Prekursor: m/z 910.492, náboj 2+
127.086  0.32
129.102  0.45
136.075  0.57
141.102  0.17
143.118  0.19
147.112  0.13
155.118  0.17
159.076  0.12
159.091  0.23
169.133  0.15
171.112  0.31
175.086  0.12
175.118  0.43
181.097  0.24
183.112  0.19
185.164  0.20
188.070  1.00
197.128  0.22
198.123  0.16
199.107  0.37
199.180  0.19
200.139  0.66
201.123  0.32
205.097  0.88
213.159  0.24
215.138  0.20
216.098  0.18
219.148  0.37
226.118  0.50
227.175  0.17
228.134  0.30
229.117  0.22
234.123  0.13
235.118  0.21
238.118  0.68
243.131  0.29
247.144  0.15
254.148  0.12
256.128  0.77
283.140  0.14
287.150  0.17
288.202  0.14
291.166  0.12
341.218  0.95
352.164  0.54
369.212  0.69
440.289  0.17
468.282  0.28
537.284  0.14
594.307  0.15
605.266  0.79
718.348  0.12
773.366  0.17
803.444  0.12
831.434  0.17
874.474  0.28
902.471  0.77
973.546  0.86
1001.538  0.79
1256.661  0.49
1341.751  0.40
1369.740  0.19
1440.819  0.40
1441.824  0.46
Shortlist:
1. FREGDIIAVPTGIVFW [very strong, 99%]
Modified residues: none
Theoretical neutral mass: 1818.9669 Da
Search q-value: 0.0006
Order not shown by the fragments: F1-D5, P10-G12
Assigned peaks:
y1: 205.097
y2: 352.164
b5: 605.266
b6: 718.348
b7: 831.434
b8: 902.471
b9: 1001.538
b12: 1256.661
b13: 1369.740
b2-17: 287.150
a7: 803.444
a8: 874.474
a9: 973.546
a13: 1341.751
int. PTG-18: 238.118
int. PTG: 256.128
int. AVPT: 369.212
int. PTGIV: 468.282
immonium W: 159.091

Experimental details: The proteins underwent trypsin digestion. Fragmentation was done with HCD.